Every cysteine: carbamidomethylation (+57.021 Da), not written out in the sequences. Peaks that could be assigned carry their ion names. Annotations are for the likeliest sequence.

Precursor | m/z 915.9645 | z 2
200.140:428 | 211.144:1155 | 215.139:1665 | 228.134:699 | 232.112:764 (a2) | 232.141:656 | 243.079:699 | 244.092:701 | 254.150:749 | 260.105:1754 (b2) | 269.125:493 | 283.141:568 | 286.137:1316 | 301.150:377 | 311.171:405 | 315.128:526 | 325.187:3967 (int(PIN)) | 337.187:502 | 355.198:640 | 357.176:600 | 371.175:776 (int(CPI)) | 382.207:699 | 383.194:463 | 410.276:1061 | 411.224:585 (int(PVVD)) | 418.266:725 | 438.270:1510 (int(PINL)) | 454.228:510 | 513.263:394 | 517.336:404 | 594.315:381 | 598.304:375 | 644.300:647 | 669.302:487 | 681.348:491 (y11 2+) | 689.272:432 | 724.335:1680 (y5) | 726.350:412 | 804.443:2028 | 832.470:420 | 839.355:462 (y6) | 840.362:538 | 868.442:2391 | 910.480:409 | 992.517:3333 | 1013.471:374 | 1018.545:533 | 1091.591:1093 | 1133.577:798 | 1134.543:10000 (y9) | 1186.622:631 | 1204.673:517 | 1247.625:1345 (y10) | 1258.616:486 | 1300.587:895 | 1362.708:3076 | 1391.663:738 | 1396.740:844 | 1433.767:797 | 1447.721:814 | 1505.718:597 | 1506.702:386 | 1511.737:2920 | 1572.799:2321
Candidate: VCPINLPVVDWEFDK (fair, 65%)
Neutral mass: 1829.914 Da

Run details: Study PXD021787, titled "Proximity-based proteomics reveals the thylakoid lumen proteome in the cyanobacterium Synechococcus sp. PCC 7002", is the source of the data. Species listed for the study: Synechococcus sp. and Picosynechococcus sp. PCC 7002. APEX2 proximity labelling was used to map the thylakoid lumen proteome of the cyanobacterium Synechococcus sp. PCC 7002. Biotinylated proteins from cells expressing lumen-targeted PsbU-APEX2 were compared with those from cells expressing cytoplasmic GFP-APEX2 (two independent samples each) by label-free proteomics. Conditions of this sample: strain: PCC 7002; material: cells; medium: A+ medium, 37 °C, continuous light; treatment: biotin-phenol 2.5 mM 30 min then H2O2 10 mM 1 min (APEX2 labelling); extract: streptavidin enrichment of biotinylated proteins, on-bead trypsin digest. Enzymatic digestion was performed using trypsin. Analysis was carried out on Q Exactive HF-X. Where isotope peaks gave a fragment's charge, it was converted to its singly charged m/z.